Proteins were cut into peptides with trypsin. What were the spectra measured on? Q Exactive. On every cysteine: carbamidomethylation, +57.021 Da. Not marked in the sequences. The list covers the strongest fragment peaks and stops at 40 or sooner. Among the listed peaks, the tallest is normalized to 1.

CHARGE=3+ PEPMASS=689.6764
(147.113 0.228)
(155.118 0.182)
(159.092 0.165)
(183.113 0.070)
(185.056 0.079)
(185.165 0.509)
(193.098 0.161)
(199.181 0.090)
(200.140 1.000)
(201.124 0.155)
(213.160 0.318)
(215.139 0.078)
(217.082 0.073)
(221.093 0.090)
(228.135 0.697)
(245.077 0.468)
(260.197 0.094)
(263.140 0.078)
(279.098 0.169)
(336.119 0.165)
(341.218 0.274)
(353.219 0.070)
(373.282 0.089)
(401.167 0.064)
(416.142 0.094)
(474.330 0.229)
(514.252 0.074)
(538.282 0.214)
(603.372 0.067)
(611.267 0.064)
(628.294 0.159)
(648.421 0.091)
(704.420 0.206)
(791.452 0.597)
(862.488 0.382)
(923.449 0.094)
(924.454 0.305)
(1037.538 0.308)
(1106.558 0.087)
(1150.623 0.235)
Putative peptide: IVANDDLGYDEASTETLLK (prob. 99%)
Molecular formula: C89H143N21O35
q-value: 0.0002
Measured neutral mass: 2066.007 Da
Identified fragments: {"147.113": "y1", "185.165": "a2", "213.160": "b2", "260.197": "y2", "336.119": "internal-GYD", "373.282": "y3", "401.167": "internal-DDLG", "416.142": "internal-ANDD", "474.330": "y4", "603.372": "y5", "611.267": "b6-NH3", "628.294": "b6", "704.420": "y6", "791.452": "y7", "862.488": "y8", "1106.558": "y10"}